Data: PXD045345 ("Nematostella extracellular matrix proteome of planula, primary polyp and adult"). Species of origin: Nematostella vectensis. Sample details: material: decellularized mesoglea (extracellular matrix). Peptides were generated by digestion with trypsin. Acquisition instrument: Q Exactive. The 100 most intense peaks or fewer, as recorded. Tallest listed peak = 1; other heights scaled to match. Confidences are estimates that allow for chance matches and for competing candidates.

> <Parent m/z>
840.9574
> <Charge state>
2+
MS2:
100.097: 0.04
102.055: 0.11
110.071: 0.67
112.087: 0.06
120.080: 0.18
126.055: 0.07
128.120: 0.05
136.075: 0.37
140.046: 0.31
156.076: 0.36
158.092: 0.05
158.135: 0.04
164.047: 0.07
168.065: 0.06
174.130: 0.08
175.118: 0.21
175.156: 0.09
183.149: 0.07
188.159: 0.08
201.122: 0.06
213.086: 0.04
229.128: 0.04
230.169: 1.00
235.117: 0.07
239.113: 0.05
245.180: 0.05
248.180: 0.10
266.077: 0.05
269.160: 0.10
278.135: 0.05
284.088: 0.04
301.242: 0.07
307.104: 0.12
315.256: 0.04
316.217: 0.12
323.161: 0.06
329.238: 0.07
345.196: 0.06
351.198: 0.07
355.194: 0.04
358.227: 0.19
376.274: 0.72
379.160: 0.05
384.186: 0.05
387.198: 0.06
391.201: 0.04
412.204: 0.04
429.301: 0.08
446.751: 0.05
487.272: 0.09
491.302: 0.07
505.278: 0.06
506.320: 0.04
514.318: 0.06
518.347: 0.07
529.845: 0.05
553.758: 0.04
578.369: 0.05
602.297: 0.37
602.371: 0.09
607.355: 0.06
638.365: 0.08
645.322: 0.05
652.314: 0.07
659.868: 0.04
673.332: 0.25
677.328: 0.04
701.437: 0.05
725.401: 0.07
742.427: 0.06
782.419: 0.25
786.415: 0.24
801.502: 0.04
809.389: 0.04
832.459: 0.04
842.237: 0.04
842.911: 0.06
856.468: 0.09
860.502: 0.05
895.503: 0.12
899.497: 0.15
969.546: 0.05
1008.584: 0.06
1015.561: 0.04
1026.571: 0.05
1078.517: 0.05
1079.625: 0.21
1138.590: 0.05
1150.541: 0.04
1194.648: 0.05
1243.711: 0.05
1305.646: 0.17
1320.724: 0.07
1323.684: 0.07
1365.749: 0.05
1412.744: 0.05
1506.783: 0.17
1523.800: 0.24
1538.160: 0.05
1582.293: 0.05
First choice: (+229.16)-QEDALLGSFDK(+229.16) - 90%
Mods: a TMT 6/10/11-plex tag on the N-terminus and a TMT 6/10/11-plex tag on K11 | Monoisotopic mass: 1679.9136 Da | Precursor error: -7.9 ppm | Matched intensity: 40% | Backbone bonds with an ion: 10 of 10 | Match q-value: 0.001 | Precursor neutral mass: 1679.900 Da | Order not fixed by the main ion series: none
Peak annotations:
* 376.274 = y(1)
* 491.302 = y(2)
* 638.365 = y(3)
* 725.401 = y(4)
* 782.419 = y(5)
* 895.503 = y(6)
* 1008.584 = y(7)
* 1079.625 = y(8)
* 1194.648 = y(9)
* 1323.684 = y(10)
* 358.227 = b(1)
* 487.272 = b(2)
* 602.297 = b(3)
* 673.332 = b(4)
* 786.415 = b(5)
* 899.497 = b(6)
* 1305.646 = b(10)
* 102.055 = immonium E
* 120.080 = immonium F
* 230.169 = cleaved tag